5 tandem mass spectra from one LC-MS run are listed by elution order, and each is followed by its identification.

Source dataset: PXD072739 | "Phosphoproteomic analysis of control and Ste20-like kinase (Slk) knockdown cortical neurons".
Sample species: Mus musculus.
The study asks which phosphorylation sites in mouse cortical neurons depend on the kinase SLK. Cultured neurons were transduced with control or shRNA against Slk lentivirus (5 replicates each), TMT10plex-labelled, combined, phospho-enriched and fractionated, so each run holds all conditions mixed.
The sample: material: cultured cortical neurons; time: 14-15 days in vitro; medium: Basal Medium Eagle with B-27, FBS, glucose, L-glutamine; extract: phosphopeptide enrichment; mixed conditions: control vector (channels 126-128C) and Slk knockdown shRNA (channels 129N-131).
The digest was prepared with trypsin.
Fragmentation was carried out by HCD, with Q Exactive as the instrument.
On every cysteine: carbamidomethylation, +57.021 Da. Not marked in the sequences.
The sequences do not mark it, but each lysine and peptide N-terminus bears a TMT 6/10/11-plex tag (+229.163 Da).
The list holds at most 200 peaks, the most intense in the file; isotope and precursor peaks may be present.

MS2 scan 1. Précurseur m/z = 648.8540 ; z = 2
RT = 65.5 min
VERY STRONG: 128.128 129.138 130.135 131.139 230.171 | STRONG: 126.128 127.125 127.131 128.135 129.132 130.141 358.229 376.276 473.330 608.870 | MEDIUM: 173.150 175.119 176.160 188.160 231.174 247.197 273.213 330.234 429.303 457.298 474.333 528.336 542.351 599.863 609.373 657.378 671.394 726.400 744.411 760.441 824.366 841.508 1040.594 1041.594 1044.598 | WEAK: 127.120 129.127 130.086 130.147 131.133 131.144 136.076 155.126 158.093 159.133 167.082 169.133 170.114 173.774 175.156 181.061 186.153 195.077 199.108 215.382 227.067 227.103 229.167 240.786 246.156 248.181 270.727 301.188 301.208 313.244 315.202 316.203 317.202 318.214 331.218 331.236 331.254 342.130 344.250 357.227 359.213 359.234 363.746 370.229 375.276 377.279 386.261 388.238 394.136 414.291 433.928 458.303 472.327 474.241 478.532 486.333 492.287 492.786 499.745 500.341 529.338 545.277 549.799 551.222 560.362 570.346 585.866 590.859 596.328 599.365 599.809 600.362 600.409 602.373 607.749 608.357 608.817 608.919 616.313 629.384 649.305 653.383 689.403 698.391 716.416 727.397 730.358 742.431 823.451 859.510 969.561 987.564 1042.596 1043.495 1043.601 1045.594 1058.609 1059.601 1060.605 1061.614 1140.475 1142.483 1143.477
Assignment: QVAES[+79.9663]PK (very high, 99%)
Calculated monoisotopic mass: 1295.6892 Da
From protein: Zinc fingers and homeoboxes protein 2 (Zhx2, Q8C0C0)
Order taken from the database: none
Matched peaks: 376.276 (y1); 473.330 (y2); 358.229 (b1); 457.298 (b2); 528.336 (b3); 657.378 (b4); 542.351 (y3-H3PO4); 671.394 (y4-H3PO4); 742.431 (y5-H3PO4); 726.400 (b5-H3PO4); 823.451 (b6-H3PO4); 330.234 (a1); 429.303 (a2); 500.341 (a3); 629.384 (a4); 599.863 (parent-H3PO4^2); 230.171 (cleaved tag); 126.128 (reporter); 127.120 (reporter); 127.125 (reporter); 127.131 (reporter); 128.128 (reporter); 128.135 (reporter); 129.127 (reporter); 129.132 (reporter); 129.138 (reporter); 130.135 (reporter); 130.141 (reporter); 130.147 (reporter); 131.133 (reporter); 131.139 (reporter); 131.144 (reporter); 231.174 (cleaved tag isotope); 331.236 (a1 isotope); 359.234 (b1 isotope); 377.279 (y1 isotope); 458.303 (b2 isotope); 474.333 (y2 isotope); 529.338 (b3 isotope); 600.362 (parent-H3PO4^2 isotope); 727.397 (b5-H3PO4 isotope)

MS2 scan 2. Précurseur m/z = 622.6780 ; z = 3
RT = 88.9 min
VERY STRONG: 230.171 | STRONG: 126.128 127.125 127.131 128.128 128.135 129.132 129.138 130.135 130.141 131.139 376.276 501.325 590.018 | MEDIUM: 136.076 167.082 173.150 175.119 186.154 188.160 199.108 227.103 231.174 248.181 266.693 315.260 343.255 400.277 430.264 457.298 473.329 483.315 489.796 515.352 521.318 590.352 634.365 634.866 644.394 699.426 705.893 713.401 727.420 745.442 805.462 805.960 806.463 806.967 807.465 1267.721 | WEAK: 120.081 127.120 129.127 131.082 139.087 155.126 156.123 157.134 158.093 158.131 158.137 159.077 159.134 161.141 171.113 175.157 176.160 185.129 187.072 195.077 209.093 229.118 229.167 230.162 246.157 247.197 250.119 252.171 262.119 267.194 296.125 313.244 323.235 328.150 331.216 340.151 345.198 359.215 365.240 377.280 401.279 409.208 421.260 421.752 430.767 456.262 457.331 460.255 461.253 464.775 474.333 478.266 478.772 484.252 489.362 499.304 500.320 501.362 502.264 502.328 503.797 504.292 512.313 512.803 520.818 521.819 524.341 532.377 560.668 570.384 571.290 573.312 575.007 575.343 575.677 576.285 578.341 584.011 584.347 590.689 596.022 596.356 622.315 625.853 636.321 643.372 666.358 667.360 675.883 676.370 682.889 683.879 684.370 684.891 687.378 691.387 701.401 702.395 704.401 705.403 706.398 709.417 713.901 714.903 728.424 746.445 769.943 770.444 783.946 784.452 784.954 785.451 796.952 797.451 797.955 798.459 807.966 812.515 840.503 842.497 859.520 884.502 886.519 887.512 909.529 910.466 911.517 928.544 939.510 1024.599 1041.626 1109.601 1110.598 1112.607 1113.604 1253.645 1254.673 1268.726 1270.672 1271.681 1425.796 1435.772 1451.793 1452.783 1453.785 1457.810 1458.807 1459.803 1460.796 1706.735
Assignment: LGTPELS[+79.9663]PTERK (very high, 99%)
Calculated monoisotopic mass: 1865.0065 Da
From protein: Acetyl-CoA carboxylase 1 (Acaca, Q5SWU9)
Order taken from the database: P4-E5, P8-T9
Matched peaks: 376.276 (y1); 532.377 (y2); 266.693 (y2^2); 331.216 (y3^2); 859.520 (y5); 430.264 (y5^2); 343.255 (b1); 400.277 (b2); 501.325 (b3); 727.420 (b5); 840.503 (b6); 515.352 (y2-NH3); 644.394 (y3-NH3); 745.442 (y4-NH3); 842.497 (y5-NH3); 421.260 (y5-H2O^2); 421.752 (y5-NH3^2); 928.544 (y6-H3PO4); 464.775 (y6-H3PO4^2); 1041.626 (y7-H3PO4); 521.318 (y7-H3PO4^2); 1267.721 (y9-H3PO4); 634.365 (y9-H3PO4^2); 1425.796 (y11-H3PO4); 713.401 (y11-H3PO4^2); 483.315 (b3-H2O); 909.529 (b7-H3PO4); 315.260 (a1); 473.329 (a3); 699.426 (a5); 590.018 (parent-H3PO4^3); 131.082 (GT-CO internal); 159.077 (GT internal); 171.113 (TP-CO internal); 199.108 (TP internal); 209.093 (PE-H2O internal); 227.103 (PE internal); 328.150 (TPE internal); 484.252 (PTER internal); 230.171 (cleaved tag); 126.128 (reporter); 127.120 (reporter); 127.125 (reporter); 127.131 (reporter); 128.128 (reporter); 128.135 (reporter); 129.127 (reporter); 129.132 (reporter); 129.138 (reporter); 130.135 (reporter); 130.141 (reporter); 131.139 (reporter); 231.174 (cleaved tag isotope); 267.194 (y2^2 isotope); 377.280 (y1 isotope); 401.279 (b2 isotope); 430.767 (y5^2 isotope); 474.333 (a3 isotope); 502.328 (b3 isotope); 521.819 (y7-H3PO4^2 isotope); 590.352 (parent-H3PO4^3 isotope); 590.689 (parent-H3PO4^3 2nd isotope); 634.866 (y9-H3PO4^2 isotope); 713.901 (y11-H3PO4^2 isotope); 728.424 (b5 isotope); 746.445 (y4-NH3 isotope); 1268.726 (y9-H3PO4 isotope)

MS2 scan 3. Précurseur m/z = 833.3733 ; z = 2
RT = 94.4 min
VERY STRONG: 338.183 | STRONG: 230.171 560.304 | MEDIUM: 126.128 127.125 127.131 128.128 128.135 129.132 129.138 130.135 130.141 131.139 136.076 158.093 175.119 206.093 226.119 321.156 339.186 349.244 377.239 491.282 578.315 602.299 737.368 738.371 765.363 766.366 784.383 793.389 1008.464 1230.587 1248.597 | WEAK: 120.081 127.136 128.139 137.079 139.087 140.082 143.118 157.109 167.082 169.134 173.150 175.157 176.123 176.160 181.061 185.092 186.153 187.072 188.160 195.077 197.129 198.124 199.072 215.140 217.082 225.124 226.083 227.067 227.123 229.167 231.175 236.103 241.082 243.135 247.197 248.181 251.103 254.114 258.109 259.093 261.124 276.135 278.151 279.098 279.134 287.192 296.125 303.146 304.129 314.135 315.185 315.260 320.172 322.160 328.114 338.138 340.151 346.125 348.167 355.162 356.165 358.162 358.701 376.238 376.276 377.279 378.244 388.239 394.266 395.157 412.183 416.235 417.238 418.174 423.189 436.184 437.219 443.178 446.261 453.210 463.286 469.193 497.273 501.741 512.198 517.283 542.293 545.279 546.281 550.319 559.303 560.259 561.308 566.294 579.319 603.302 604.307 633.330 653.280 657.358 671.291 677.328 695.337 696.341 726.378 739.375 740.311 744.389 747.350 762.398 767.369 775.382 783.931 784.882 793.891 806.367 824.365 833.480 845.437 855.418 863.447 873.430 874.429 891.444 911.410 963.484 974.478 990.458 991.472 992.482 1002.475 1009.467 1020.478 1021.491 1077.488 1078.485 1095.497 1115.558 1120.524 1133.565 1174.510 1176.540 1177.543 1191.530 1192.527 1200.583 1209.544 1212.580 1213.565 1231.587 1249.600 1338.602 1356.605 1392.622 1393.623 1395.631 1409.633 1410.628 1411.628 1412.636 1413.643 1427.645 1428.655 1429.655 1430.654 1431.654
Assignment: FNS[+79.9663]PSEELDYR (high, 95%)
Calculated monoisotopic mass: 1664.7286 Da
From protein: Transforming acidic coiled-coil-containing protein 2 (Tacc2, Q9JJG0)
Order taken from the database: S5-E6
Matched peaks: 175.119 (y1); 338.183 (y2); 453.210 (y3); 566.294 (y4); 695.337 (y5); 911.410 (y7); 1008.464 (y8); 377.239 (b1); 491.282 (b2); 157.109 (y1-H2O); 158.093 (y1-NH3); 320.172 (y2-H2O); 321.156 (y2-NH3); 436.184 (y3-NH3); 677.328 (y5-H2O); 806.367 (y6-H2O); 990.458 (y8-H2O); 1077.488 (y9-H3PO4); 1191.530 (y10-H3PO4); 560.304 (b3-H3PO4); 657.358 (b4-H3PO4); 744.389 (b5-H3PO4); 873.430 (b6-H3PO4); 1002.475 (b7-H3PO4); 1115.558 (b8-H3PO4); 1230.587 (b9-H3PO4); 349.244 (a1); 463.286 (a2); 784.383 (parent-H3PO4^2); 167.082 (PS-H2O internal); 185.092 (PS internal); 199.072 (SE-H2O internal); 215.140 (EL-CO internal); 217.082 (SE internal); 225.124 (EL-H2O internal); 241.082 (EE-H2O internal); 243.135 (EL internal); 251.103 (DY-CO internal); 259.093 (EE internal); 279.098 (DY internal); 296.125 (PSE-H2O internal); 314.135 (PSE internal); 328.114 (SEE-H2O internal); 340.151 (ELD-H2O internal); 346.125 (SEE internal); 358.162 (ELD internal); 443.178 (PSEE internal); 671.291 (PSEELD internal); 120.081 (imm(F)); 136.076 (imm(Y)); 230.171 (cleaved tag); 126.128 (reporter); 127.125 (reporter); 127.131 (reporter); 127.136 (reporter); 128.128 (reporter); 128.135 (reporter); 128.139 (reporter); 129.132 (reporter); 129.138 (reporter); 130.135 (reporter); 130.141 (reporter); 131.139 (reporter); 137.079 (imm(Y) isotope); 176.123 (y1 isotope); 231.175 (cleaved tag isotope); 322.160 (y2-NH3 isotope); 339.186 (y2 isotope); 378.244 (b1 isotope); 561.308 (b3-H3PO4 isotope); 696.341 (y5 isotope); 784.882 (parent-H3PO4^2 isotope); 874.429 (b6-H3PO4 isotope); 1009.467 (y8 isotope); 1078.485 (y9-H3PO4 isotope); 1192.527 (y10-H3PO4 isotope); 1231.587 (b9-H3PO4 isotope)

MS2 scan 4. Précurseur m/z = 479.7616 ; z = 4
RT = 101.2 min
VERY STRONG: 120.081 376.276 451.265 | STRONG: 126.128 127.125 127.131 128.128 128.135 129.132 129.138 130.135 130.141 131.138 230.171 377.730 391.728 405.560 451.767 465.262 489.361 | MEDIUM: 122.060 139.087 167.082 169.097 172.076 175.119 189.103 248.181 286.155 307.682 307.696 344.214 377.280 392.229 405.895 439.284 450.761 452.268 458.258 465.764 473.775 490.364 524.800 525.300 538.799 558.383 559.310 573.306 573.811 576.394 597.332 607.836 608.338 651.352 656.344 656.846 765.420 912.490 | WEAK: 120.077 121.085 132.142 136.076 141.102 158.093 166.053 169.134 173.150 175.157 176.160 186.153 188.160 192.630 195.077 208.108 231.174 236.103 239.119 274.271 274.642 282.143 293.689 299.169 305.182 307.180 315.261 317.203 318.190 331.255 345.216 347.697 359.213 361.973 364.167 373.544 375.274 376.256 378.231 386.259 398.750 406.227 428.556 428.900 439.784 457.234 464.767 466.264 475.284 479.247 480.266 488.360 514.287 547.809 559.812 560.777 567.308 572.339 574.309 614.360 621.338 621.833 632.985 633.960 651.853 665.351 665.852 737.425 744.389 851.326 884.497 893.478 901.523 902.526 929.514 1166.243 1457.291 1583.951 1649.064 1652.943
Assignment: NNRPAFFS[+79.9663]PSLK (very high, 99%)
Calculated monoisotopic mass: 1915.0123 Da
Order taken from the database: P4-A5, S8-P9
Matched peaks: 376.276 (y1); 489.361 (y2); 576.394 (y3); 344.214 (b1); 458.258 (b2); 614.360 (b3); 307.682 (b3^2); 391.728 (b5^2); 929.514 (b6); 465.262 (b6^2); 538.799 (b7^2); 558.383 (y3-H2O); 597.332 (b3-NH3); 299.169 (b3-NH3^2); 347.697 (b4-NH3^2); 765.420 (b5-NH3); 912.490 (b6-NH3); 573.306 (b8-H3PO4^2); 621.833 (b9-H3PO4^2); 665.351 (b10-H3PO4^2); 901.523 (a6); 141.102 (PA-CO internal); 169.097 (PA internal); 120.081 (imm(F)); 230.171 (cleaved tag); 126.128 (reporter); 127.125 (reporter); 127.131 (reporter); 128.128 (reporter); 128.135 (reporter); 129.132 (reporter); 129.138 (reporter); 130.135 (reporter); 130.141 (reporter); 131.138 (reporter); 121.085 (imm(F) isotope); 132.142 (reporter isotope); 231.174 (cleaved tag isotope); 345.216 (b1 isotope); 377.280 (y1 isotope); 392.229 (b5^2 isotope); 465.764 (b6^2 isotope); 466.264 (b6^2 2nd isotope); 490.364 (y2 isotope); 573.811 (b8-H3PO4^2 isotope); 574.309 (b8-H3PO4^2 2nd isotope); 665.852 (b10-H3PO4^2 isotope); 902.526 (a6 isotope)

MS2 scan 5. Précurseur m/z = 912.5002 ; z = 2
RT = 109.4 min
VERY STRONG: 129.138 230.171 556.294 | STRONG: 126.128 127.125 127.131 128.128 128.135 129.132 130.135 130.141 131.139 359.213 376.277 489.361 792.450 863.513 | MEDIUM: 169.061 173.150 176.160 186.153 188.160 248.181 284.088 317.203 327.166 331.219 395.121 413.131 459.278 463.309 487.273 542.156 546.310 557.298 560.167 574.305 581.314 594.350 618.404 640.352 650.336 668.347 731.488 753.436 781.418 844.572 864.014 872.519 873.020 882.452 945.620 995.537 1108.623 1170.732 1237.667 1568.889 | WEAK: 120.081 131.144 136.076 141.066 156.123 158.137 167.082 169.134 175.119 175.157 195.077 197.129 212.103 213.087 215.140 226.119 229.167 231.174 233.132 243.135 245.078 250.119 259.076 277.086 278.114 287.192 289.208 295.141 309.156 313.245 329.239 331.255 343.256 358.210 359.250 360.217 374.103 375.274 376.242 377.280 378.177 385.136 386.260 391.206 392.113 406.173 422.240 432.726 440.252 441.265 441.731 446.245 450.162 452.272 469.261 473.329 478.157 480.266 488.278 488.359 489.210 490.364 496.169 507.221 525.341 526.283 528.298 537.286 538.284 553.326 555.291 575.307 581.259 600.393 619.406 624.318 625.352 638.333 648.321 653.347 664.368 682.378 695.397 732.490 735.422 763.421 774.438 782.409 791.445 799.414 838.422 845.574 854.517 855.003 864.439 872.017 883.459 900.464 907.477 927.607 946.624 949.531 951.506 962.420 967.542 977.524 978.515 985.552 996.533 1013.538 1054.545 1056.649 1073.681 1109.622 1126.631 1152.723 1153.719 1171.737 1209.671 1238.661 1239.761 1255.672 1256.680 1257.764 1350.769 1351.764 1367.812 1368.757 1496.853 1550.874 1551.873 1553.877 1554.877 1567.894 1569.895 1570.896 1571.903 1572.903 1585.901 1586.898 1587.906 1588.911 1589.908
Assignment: EQS[+79.9663]PQTLLELK (high, 95%)
Calculated monoisotopic mass: 1822.9847 Da
From protein: Protein phosphatase 1 regulatory inhibitor subunit 16B (Ppp1r16b, Q8VHQ3)
Order taken from the database: none
Matched peaks: 376.277 (y1); 489.361 (y2); 618.404 (y3); 731.488 (y4); 844.572 (y5); 945.620 (y6); 1073.681 (y7); 1170.732 (y8); 359.213 (b1); 487.273 (b2); 359.250 (y1-NH3); 600.393 (y3-H2O); 927.607 (y6-H2O); 1056.649 (y7-NH3); 1152.723 (y8-H2O); 1239.761 (y9-H3PO4); 1367.812 (y10-H3PO4); 469.261 (b2-H2O); 556.294 (b3-H3PO4); 653.347 (b4-H3PO4); 882.452 (b6-H3PO4); 962.420 (b6-H2O); 995.537 (b7-H3PO4); 1108.623 (b8-H3PO4); 1237.667 (b9-H3PO4); 331.219 (a1); 459.278 (a2); 863.513 (parent-H3PO4^2); 197.129 (TL-H2O internal); 215.140 (TL internal); 226.119 (PQ internal); 243.135 (LE internal); 309.156 (PQT-H2O internal); 327.166 (PQT internal); 440.252 (PQTL internal); 682.378 (PQTLLE internal); 230.171 (cleaved tag); 126.128 (reporter); 127.125 (reporter); 127.131 (reporter); 128.128 (reporter); 128.135 (reporter); 129.132 (reporter); 129.138 (reporter); 130.135 (reporter); 130.141 (reporter); 131.139 (reporter); 131.144 (reporter); 231.174 (cleaved tag isotope); 360.217 (b1 isotope); 377.280 (y1 isotope); 488.278 (b2 isotope); 490.364 (y2 isotope); 557.298 (b3-H3PO4 isotope); 619.406 (y3 isotope); 732.490 (y4 isotope); 845.574 (y5 isotope); 864.014 (parent-H3PO4^2 isotope); 883.459 (b6-H3PO4 isotope); 946.624 (y6 isotope); 996.533 (b7-H3PO4 isotope); 1109.622 (b8-H3PO4 isotope); 1153.719 (y8-H2O isotope); 1171.737 (y8 isotope); 1238.661 (b9-H3PO4 isotope)